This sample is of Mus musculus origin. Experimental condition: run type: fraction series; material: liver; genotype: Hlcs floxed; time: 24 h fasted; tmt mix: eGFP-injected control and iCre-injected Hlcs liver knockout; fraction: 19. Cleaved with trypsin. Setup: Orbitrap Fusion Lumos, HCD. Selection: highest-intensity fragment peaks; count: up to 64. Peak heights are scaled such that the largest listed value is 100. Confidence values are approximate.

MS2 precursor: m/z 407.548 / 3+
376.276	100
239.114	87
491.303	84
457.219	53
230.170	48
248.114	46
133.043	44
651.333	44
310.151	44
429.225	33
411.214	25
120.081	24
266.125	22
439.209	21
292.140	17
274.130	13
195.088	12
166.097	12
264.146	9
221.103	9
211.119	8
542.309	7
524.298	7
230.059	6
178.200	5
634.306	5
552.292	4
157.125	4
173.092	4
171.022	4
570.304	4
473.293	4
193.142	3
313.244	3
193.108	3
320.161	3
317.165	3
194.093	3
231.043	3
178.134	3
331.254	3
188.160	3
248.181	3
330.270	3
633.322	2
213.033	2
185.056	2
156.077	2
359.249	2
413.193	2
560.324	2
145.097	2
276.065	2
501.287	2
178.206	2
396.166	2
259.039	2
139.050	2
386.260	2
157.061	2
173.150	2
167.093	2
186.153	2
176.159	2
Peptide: HTAFIC[Carbamidomethyl]DK[TMT6plex], probability 0.99
Elemental formula: C51[13C]4H86N13[15N]O15S
Share of listed intensity explained: 75%
Bond coverage: 6 of 7
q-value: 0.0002
Source protein: Phosphopantothenate--cysteine ligase (Ppcs, Q8VDG5)
Assigned peaks:
376.276	100 "y1"
239.114	87 "b2"
491.303	84 "y2"
457.219	53 "b4"
230.170	48 "cleaved tag"
248.114	46 "?"
133.043	44 "Imm-C(cam)"
651.333	44 "y3"
310.151	44 "b3"
429.225	33 "a4"
411.214	25 "?"
120.081	24 "Imm-F"
266.125	22 "?"
439.209	21 "b4-H2O"
292.140	17 "b3-H2O"
274.130	13 "?"
195.088	12 "?"
166.097	12 "?"
264.146	9 "?"
221.103	9 "b2-H2O"
211.119	8 "a2"
542.309	7 "a5"
524.298	7 "?"
230.059	6 "?"
178.200	5 "?"
634.306	5 "y3-NH3"
552.292	4 "b5-H2O"
157.125	4 "?"
173.092	4 "internal-TA"
171.022	4 "?"
570.304	4 "b5"
473.293	4 "y2-H2O"
193.142	3 "?"
313.244	3 "?"
193.108	3 "?"
320.161	3 "internal-TAF"
317.165	3 "y3-H2O++"
194.093	3 "?"
231.043	3 "?"
178.134	3 "?"
331.254	3 "?"
188.160	3 "?"
248.181	3 "?"
330.270	3 "?"
633.322	2 "y3-H2O"
213.033	2 "?"
185.056	2 "?"
156.077	2 "?"
359.249	2 "y1-NH3"
413.193	2 "?"
560.324	2 "?"
145.097	2 "internal-TA-CO"
276.065	2 "internal-C[Carbamidomethyl]D"
501.287	2 "?"
178.206	2 "?"
396.166	2 "?"
259.039	2 "?"
139.050	2 "?"
386.260	2 "?"
157.061	2 "?"
173.150	2 "?"
167.093	2 "?"
186.153	2 "?"
176.159	2 "?"